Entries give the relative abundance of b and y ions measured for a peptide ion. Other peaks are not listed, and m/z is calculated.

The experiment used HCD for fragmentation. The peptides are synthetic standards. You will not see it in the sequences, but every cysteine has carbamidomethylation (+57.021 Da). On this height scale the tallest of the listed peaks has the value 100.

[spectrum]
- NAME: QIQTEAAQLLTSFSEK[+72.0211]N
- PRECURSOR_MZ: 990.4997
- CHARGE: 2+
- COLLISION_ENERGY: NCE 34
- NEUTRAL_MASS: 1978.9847
ProductMz | rel_int | label
:--- | :--- | :---
242.15 | 21 | b2
333.18 | 100 | y2
370.21 | 14 | b3
462.22 | 4 | y3
471.26 | 5 | b4
600.30 | 6 | b5
671.34 | 13 | b6
742.37 | 12 | b7
870.43 | 16 | b8
983.52 | 11 | b9
1096.60 | 6 | b10

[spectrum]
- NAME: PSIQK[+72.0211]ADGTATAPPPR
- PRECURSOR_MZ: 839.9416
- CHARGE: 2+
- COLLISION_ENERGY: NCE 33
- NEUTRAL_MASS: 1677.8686
ProductMz | rel_int | label
:--- | :--- | :---
175.12 | 14 | y1
185.09 | 30 | b2
272.17 | 6 | y2
298.18 | 17 | b3
369.22 | 15 | y3
426.23 | 34 | b4
466.28 | 87 | y4
537.31 | 19 | y5
626.35 | 16 | b5
638.36 | 13 | y6
697.39 | 9 | b6
709.40 | 18 | y7
810.45 | 10 | y8
812.41 | 8 | b7
867.47 | 60 | y9
982.50 | 62 | y10
1053.53 | 100 | y11
1213.61 | 3 | b12
1253.65 | 67 | y12
1381.71 | 28 | y13
1494.79 | 4 | y14
1581.82 | 6 | y15

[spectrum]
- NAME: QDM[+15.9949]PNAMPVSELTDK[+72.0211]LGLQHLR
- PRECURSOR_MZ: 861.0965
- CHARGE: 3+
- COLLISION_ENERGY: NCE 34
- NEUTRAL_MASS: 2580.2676
ProductMz | rel_int | label
:--- | :--- | :---
175.12 | 44 | y1
244.09 | 25 | b2
288.20 | 21 | y2
362.22 | 5 | y6^2
391.13 | 23 | b3
425.26 | 23 | y3
518.82 | 6 | y8^2
553.32 | 30 | y4
626.85 | 8 | y10^2
666.40 | 11 | y5
673.26 | 5 | b6
683.40 | 5 | y11^2
723.43 | 100 | y6
791.43 | 14 | y13^2
804.30 | 15 | b7
836.51 | 55 | y7
840.97 | 3 | y14^2
889.49 | 40 | y15^2
955.01 | 5 | y16^2
990.53 | 6 | y17^2
1036.63 | 38 | y8
1096.08 | 19 | y19^2
1151.65 | 39 | y9
1252.70 | 66 | y10
1365.78 | 27 | y11
1494.83 | 10 | y12
1581.86 | 28 | y13
1777.98 | 38 | y15

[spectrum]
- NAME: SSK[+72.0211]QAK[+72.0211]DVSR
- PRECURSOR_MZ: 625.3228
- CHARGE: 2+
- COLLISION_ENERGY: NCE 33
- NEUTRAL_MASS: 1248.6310
ProductMz | rel_int | label
:--- | :--- | :---
175.07 | 4 | b2
175.12 | 9 | y1
262.15 | 17 | y2
338.68 | 1 | y5^2
361.22 | 19 | y3
374.20 | 2 | y6^2
375.19 | 18 | b3
438.23 | 1 | y7^2
476.25 | 28 | y4
503.25 | 5 | b4
538.29 | 17 | y8^2
574.28 | 4 | b5
581.81 | 2 | y9^2
676.36 | 40 | y5
747.40 | 100 | y6
774.40 | 1 | b6
875.46 | 84 | y7
889.43 | 1 | b7
988.49 | 1 | b8
1075.57 | 16 | y8
1162.61 | 1 | y9

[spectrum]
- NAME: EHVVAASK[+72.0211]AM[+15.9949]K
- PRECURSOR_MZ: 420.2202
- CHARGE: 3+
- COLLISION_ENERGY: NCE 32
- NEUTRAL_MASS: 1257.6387
ProductMz | rel_int | label
:--- | :--- | :---
147.11 | 53 | y1
267.11 | 69 | b2
283.15 | 23 | y4^2
294.15 | 42 | y2
326.67 | 24 | y5^2
362.19 | 1 | y6^2
365.19 | 89 | y3
366.18 | 85 | b3
397.71 | 1 | y7^2
447.24 | 34 | y8^2
447.74 | 2 | b8^2
465.25 | 74 | b4
483.26 | 5 | b9^2
536.28 | 100 | b5
556.77 | 4 | b10^2
565.30 | 38 | y4
565.31 | 38 | y10^2
607.32 | 37 | b6
652.33 | 68 | y5
723.37 | 11 | y6
794.41 | 6 | y7
894.47 | 2 | b8
965.51 | 3 | b9

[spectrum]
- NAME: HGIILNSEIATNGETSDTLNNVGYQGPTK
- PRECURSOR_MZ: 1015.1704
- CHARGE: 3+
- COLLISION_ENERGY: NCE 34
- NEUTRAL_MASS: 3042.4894
ProductMz | rel_int | label
:--- | :--- | :---
147.11 | 2 | y1
195.09 | 3 | b2
308.17 | 4 | b3
345.21 | 3 | y3
402.23 | 9 | y4
421.26 | 4 | b4
432.73 | 1 | b8^2
530.29 | 3 | y5
534.34 | 4 | b5
648.38 | 4 | b6
660.85 | 2 | b13^2
693.36 | 3 | y6
750.38 | 14 | y7
849.45 | 3 | y8
864.46 | 9 | b8
963.49 | 3 | y9
977.54 | 8 | b9
983.99 | 1 | b19^2
998.47 | 100 | y19^2
1048.58 | 5 | b10
1077.53 | 7 | y10
1190.62 | 2 | y11
1263.67 | 1 | b12
1291.66 | 1 | y12
1406.69 | 2 | y13
1449.73 | 2 | b14
1493.72 | 1 | y14
1594.77 | 2 | y15

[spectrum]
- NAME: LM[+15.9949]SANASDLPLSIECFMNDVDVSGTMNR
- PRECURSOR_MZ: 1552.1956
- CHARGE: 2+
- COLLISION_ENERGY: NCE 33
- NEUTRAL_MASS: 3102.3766
ProductMz | rel_int | label
:--- | :--- | :---
175.12 | 100 | y1
578.27 | 52 | y5
665.30 | 74 | y6
764.37 | 100 | y7
806.33 | 43 | b8
978.47 | 61 | y9
1093.49 | 55 | y10

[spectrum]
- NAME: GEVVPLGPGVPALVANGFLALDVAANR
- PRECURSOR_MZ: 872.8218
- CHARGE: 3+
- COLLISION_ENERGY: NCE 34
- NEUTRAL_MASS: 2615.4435
ProductMz | rel_int | label
:--- | :--- | :---
175.12 | 100 | y1
187.07 | 54 | b2
286.14 | 72 | b3
360.20 | 51 | y3
385.21 | 16 | b4
431.24 | 20 | y4
482.26 | 13 | b5
530.30 | 54 | y5
645.33 | 39 | y6
758.42 | 35 | y7
806.44 | 11 | b9
829.45 | 86 | y8
905.51 | 21 | b10
942.54 | 54 | y9
1146.63 | 18 | y11
1186.68 | 21 | b13
1260.67 | 27 | y12
1331.71 | 15 | y13
1711.95 | 21 | y17